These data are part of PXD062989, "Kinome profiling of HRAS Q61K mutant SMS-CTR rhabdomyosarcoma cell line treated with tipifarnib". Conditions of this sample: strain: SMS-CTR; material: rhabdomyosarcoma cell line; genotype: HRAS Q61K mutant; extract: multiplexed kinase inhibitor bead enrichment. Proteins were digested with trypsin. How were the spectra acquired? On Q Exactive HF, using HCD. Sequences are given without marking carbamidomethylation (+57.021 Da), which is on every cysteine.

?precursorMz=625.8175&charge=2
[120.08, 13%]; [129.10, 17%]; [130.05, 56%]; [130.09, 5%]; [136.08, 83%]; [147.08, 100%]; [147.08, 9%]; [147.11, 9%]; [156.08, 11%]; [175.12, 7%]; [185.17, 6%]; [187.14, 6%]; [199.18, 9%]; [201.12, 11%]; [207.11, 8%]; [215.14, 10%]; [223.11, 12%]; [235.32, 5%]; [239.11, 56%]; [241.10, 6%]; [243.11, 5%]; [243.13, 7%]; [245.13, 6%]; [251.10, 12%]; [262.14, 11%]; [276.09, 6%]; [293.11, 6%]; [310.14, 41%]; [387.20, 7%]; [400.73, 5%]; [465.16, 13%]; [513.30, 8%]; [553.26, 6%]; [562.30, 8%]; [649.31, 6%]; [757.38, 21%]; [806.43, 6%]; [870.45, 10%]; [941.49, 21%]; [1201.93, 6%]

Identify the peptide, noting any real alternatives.
1. KLEAAEDIAYQ - 99%

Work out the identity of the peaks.
y(1)-NH3	130.05
immonium Y	136.08
y(1)	147.08
int LE-CO	215.14
int LE	243.13
y(2)-NH3	293.11
y(2)	310.14
b(5)	513.30
b(7)	757.38
b(8)	870.45
b(9)	941.49

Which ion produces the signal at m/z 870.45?
m/z 870.45 corresponds to b(8), i.e. the first 8 residues (KLEAAEDI), charge 1+.

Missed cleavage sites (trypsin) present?
1, on the C-terminal side of K1.